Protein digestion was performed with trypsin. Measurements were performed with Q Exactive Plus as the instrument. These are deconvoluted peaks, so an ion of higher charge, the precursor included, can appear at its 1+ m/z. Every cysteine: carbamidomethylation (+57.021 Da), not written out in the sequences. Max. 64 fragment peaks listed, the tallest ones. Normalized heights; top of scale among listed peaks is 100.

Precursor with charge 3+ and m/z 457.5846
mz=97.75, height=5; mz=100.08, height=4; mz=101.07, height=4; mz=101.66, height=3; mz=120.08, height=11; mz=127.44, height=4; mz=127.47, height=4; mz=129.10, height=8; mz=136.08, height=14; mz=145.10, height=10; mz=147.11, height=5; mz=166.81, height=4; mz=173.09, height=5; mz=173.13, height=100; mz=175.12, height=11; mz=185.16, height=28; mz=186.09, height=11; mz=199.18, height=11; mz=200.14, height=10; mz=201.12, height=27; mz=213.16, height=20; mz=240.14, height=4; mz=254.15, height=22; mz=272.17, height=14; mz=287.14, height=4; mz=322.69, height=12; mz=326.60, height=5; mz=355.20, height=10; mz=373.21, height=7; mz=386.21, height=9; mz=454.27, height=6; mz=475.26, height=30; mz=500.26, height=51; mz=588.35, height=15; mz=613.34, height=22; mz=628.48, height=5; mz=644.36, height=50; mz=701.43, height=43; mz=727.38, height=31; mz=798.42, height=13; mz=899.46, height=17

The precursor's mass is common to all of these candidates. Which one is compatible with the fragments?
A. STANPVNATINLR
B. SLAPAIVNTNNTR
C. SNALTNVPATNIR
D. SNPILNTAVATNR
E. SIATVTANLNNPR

Candidate E: SIATVTANLNNPR. Tally of matched b and y ions: 1 for A, 2 for B, 1 for C, 1 for D and 11 for E.

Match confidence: very high
Fragment ions: 173.13 a2, 500.26 y4, 644.36 b7, 727.38 y6, 201.12 b2, 254.15 b3-18, 613.34 y5, 899.46 y8, 272.17 y2, 798.42 y7, 186.09 AN internal, 175.12 y1, 145.10 AT-28 internal, 355.20 b4-18, 386.21 y3, 373.21 b4, 454.27 b5-18, 173.09 AT internal, 287.14 TAN internal